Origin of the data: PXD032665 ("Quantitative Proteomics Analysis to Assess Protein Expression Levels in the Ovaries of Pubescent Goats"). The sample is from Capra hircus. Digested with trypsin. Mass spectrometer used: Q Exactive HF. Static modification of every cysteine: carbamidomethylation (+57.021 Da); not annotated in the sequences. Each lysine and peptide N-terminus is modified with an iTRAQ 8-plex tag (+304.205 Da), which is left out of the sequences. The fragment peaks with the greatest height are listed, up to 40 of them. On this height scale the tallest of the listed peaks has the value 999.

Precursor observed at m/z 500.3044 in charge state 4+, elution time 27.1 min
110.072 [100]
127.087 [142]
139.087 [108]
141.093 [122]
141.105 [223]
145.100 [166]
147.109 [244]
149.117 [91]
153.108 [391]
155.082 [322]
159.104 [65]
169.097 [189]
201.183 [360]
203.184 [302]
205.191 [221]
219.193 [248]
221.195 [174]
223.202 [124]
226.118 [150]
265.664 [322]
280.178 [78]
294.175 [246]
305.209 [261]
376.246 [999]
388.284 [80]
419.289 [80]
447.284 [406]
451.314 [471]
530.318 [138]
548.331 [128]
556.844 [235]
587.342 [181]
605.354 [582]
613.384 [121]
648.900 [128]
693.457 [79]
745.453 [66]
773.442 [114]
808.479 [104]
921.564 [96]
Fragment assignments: [(127.09, "GP-CO internal"), (155.08, "GP internal"), (169.10, "PA internal"), (226.12, "GPA internal"), (305.21, "intact tag"), (376.25, "b1"), (419.29, "a2"), (447.28, "b2"), (451.31, "y1"), (530.32, "b3-H2O"), (548.33, "b3"), (556.84, "y4++"), (587.34, "b4-H2O"), (605.35, "b4"), (613.38, "y5++"), (648.90, "y6++"), (773.44, "b6")]
Leading candidate: AATGPALDNKK
Match confidence: 0.99
Mods: only the fixed ones | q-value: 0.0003 | Measured neutral mass: 1997.188 Da